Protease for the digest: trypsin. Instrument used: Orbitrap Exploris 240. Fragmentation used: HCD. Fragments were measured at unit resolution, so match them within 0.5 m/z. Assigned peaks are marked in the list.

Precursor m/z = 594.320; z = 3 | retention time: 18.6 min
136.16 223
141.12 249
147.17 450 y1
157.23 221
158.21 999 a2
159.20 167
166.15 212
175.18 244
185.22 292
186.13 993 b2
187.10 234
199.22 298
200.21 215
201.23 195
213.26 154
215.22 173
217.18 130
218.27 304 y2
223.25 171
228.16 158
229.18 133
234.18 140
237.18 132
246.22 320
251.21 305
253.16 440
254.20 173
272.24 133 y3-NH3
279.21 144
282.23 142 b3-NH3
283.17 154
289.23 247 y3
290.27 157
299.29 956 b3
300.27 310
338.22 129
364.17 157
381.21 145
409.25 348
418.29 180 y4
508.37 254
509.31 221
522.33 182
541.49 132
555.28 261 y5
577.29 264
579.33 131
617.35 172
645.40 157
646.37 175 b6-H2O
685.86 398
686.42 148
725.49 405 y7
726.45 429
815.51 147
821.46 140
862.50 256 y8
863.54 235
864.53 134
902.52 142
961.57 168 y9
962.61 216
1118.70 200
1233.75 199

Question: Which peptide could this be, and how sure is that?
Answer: NALIHDGVVHGLHEAAK, 99%

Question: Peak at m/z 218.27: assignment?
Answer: The peak at m/z 218.27 is assigned to y2, which represents the last 2 residues (AK), charge 1+.

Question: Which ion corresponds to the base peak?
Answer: For m/z 158.21, the assignment is a2: the first 2 residues (NA), charge 1+, minus CO.

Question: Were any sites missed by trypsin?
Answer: There are none.